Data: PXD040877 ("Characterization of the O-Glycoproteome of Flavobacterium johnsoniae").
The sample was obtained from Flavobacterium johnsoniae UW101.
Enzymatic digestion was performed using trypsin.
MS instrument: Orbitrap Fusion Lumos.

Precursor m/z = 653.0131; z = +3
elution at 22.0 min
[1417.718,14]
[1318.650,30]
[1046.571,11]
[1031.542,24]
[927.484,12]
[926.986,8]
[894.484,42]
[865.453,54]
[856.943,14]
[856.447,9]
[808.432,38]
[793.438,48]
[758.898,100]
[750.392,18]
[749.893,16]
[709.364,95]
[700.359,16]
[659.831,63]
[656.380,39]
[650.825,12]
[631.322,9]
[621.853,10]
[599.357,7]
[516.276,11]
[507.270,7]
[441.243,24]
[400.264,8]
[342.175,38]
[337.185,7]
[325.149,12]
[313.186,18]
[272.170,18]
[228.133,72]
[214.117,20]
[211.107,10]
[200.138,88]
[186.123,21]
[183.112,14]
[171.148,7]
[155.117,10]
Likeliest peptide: NLNVVVGSE[+14.0157]HTHGAQKPR, strong
Modified residues: methylation on E9; Chemical formula: C83H137N29O26; Calculated mass: 1956.0290 Da; Precursor mass error: -5.9 ppm; Explained intensity: 93%; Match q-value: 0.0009; From protein: Large ribosomal subunit protein uL13 (rplM, A5FJH1); Protein positions: 126-143; Taxon: Flavobacterium johnsoniae; Observed mass: 1956.017 Da; Stretches of unproven order: N1-L2, S8-E9, A14-Q15, P17-R18
Interpreted peaks: 186.123 [int NV-CO]; 200.138 [a2+]; 211.107 [b2-NH3+]; 214.117 [int NV]; 228.133 [b2+]; 272.170 [y2+]; 313.186 [int NVV]; 325.149 [b3-NH3+]; 342.175 [b3+]; 400.264 [y3+]; 441.243 [b4+]; 507.270 [y9-H2O++]; 516.276 [y9++]; 599.357 [y5+]; 631.322 [y11++]; 650.825 [y12-H2O++]; 656.380 [y6+]; 659.831 [y12++]; 700.359 [y13-H2O++]; 709.364 [y13++]; 749.893 [y14-H2O++]; 750.392 [y14-NH3++]; 758.898 [y14++]; 793.438 [y7+]; 808.432 [y15++]; 856.447 [y16-H2O++]; 856.943 [y16-NH3++]; 865.453 [y16++]; 894.484 [y8+]; 1031.542 [y9+]; 1318.650 [y12+]; 1417.718 [y13+]